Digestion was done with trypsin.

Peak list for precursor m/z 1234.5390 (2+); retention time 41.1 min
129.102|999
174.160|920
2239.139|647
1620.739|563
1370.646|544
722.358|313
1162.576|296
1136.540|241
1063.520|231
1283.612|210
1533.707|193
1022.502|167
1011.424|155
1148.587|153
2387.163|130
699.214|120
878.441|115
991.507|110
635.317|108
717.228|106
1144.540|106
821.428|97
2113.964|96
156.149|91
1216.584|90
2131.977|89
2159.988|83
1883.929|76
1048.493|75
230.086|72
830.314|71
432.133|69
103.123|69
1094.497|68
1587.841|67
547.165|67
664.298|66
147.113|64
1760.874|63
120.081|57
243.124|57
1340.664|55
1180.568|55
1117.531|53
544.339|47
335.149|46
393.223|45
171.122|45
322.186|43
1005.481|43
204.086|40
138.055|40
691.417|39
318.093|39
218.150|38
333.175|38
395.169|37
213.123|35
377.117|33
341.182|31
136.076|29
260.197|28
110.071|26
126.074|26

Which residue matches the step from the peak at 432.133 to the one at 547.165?
The spacing comes out at 115.032. That corresponds to aspartate (D), residue mass 115.027.

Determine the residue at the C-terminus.
Arginine (R)

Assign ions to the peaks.
y15 1620.739 | y13 1370.646 | y7 722.358 | y11 1136.540 | y12 1283.612 | y14 1533.707 | y10 1022.502 | y6 635.317 | b7-18 717.228 | y8 821.428 | b8-18 830.314 | b4 432.133 | b5 547.165 | imm(F) 120.081 | y3 393.223 | y2 322.186 | y10-17 1005.481 | internal-SDD 318.093 | imm(Y) 136.076

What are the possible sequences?
DNSDDSTISYSFNSNVSGGQAFR - 99%

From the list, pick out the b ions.
b4 and b5.

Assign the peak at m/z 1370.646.
m/z 1370.646 represents y13, namely the last 13 residues (SFNSNVSGGQAFR), charge 1+.

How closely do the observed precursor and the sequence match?
Calculated m/z 1234.5335 implies an error of +4.5 ppm.

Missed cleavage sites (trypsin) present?
Missed cleavages: none.